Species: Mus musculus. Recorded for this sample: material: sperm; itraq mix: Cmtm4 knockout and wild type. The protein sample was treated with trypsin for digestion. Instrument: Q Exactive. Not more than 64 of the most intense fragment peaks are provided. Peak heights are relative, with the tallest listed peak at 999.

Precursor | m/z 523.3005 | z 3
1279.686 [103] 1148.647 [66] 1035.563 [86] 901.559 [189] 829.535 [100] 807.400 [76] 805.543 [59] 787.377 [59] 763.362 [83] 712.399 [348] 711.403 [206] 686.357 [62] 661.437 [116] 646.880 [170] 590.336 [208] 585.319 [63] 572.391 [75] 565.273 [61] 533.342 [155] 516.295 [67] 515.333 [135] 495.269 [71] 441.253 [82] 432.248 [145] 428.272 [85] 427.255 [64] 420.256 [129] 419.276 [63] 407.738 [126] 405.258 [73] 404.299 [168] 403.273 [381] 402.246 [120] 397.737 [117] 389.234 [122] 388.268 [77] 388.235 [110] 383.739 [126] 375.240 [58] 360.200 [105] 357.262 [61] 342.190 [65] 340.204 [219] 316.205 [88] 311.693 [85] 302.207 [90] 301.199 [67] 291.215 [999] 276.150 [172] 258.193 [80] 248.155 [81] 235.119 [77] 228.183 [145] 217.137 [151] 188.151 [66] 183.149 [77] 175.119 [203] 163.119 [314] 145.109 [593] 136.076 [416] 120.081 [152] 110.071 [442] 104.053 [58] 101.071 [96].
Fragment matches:
m/z 291.215: y1
m/z 145.109: whole tag
m/z 403.273: y4^2
m/z 590.336: y7^2
m/z 276.150: b1
m/z 646.880: y8^2
m/z 533.342: y3
m/z 515.333: y3-H2O
m/z 420.256: y2
m/z 389.234: b2
m/z 402.246: y2-H2O
m/z 101.071: imm(Q)
m/z 1035.563: b6
m/z 763.362: b5
m/z 248.155: a1
m/z 1148.647: b7
m/z 805.543: y4
m/z 104.053: imm(M)
Likeliest peptide: [iTRAQ4plex]-MIMQDK[iTRAQ4plex]LEK[iTRAQ4plex]
Assignment confidence: very strong
PTMs: an iTRAQ 4-plex tag on the N-terminus, an iTRAQ 4-plex tag on K6 and an iTRAQ 4-plex tag on K9
Theoretical neutral mass: 1566.8839 Da
Error: -2.7 ppm
Share of listed intensity explained: 39%
Bond coverage: 6 of 8
Precursor neutral mass: 1566.880 Da
Order not shown by the fragments: M3-D5